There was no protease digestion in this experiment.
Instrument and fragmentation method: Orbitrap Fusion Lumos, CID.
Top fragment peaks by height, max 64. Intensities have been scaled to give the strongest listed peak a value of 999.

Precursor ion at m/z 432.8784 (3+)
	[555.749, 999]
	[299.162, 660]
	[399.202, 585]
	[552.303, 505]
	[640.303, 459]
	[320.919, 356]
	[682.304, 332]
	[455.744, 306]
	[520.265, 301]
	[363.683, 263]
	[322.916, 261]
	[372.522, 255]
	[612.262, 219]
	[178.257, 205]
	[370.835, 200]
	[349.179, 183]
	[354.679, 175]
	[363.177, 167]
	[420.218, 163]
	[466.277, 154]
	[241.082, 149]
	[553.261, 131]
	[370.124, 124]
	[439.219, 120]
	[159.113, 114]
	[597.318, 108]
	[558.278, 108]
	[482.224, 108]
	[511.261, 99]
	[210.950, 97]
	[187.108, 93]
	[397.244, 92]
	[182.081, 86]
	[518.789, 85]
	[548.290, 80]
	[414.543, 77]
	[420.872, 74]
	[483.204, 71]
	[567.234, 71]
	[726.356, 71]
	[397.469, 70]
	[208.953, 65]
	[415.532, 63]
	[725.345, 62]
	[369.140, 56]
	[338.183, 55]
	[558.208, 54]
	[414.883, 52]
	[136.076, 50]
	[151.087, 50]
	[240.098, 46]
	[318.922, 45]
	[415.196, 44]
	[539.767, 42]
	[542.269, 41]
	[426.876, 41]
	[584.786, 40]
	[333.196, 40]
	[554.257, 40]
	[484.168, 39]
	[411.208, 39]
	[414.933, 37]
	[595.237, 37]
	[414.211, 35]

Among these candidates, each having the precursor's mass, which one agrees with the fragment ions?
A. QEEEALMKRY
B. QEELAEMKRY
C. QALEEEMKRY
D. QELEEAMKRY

Which one? B, QEELAEMKRY.

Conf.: very strong, 99%
Ions assigned:
136.076: Y immonium
182.081: y1
240.098: b2-H2O
241.082: b2-NH3
299.162: y4²⁺
338.183: y2
354.679: y5-H2O²⁺
363.683: y5²⁺
369.140: b3-H2O
370.124: b3-NH3
399.202: y6²⁺
426.876: precursor-H2O³⁺
455.744: y7²⁺
466.277: y3
482.224: b4-H2O
483.204: b4-NH3
511.261: y8-H2O²⁺
520.265: y8²⁺
553.261: b5-H2O
558.278: b9²⁺
584.786: y9²⁺
597.318: y4
682.304: b6-H2O
726.356: y5